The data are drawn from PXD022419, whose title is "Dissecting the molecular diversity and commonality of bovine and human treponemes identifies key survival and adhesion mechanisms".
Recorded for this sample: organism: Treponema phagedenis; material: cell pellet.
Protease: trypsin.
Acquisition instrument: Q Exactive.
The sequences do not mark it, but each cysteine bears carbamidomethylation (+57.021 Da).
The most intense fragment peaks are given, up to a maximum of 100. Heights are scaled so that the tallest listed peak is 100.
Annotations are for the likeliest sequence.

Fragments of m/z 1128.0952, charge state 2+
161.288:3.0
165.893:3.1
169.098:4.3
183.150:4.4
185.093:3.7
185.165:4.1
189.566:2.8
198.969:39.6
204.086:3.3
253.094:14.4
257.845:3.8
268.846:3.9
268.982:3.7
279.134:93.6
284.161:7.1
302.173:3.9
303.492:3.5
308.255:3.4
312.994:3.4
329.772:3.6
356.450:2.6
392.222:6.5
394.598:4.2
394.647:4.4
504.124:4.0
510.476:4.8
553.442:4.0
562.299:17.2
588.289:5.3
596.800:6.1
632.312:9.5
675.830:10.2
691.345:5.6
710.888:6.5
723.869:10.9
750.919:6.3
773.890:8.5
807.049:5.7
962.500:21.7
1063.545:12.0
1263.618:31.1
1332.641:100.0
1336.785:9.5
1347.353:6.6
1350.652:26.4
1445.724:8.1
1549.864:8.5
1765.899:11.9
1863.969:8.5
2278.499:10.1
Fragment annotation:
279.13 → y2
392.22 → y3
253.09 → b2
562.30 → b5
691.35 → b6
962.50 → b9
1063.55 → b10
596.80 → b11(2+)
1263.62 → b12
632.31 → b12(2+)
1350.65 → b13
675.83 → b13(2+)
1863.97 → b18
1332.64 → b13-H2O
1445.72 → b14-H2O
773.89 → b15-H2O(2+)
284.16 → internal SLT-H2O
302.17 → internal SLT
Putative IDs: {"HDPLVETGLTEASLTTVVLPY": "99%"}
Explained intensity: 66%
Bonds covered: 10 of 20
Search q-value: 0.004
From protein: Dipeptidase (TPHV1_60002, A0A0B7GWI7)
Protein positions: 119-139